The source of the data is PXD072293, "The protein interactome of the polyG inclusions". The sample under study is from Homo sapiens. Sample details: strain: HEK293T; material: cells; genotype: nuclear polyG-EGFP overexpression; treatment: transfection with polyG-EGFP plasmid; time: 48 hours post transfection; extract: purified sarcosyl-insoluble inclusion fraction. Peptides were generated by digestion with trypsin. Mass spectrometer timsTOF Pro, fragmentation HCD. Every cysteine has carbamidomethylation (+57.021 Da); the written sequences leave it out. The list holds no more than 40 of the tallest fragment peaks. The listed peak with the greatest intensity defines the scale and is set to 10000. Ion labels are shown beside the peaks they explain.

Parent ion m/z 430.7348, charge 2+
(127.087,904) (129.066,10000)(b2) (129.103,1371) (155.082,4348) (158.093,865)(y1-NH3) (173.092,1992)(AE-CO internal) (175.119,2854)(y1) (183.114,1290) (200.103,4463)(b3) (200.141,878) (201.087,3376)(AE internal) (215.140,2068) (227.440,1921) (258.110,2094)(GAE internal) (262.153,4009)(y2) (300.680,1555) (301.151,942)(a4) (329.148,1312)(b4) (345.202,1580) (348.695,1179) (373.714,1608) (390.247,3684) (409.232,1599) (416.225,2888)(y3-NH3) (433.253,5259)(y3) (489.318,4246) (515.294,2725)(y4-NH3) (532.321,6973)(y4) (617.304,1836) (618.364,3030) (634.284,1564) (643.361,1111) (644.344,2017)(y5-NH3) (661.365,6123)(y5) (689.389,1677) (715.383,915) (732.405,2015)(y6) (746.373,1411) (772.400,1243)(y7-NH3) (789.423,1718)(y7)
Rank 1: AGAEVK(carb)SR
Estimated confidence: fairly confident, 90%
Elemental formula: C34H61N13O13; Error: +4.5 ppm; Matched intensity: 61%; From protein: Apoptosis-inducing factor 1, mitochondrial (AIFM1, O95831); Location: 273-280; Protein's organism: Homo sapiens; Measured neutral mass: 859.455 Da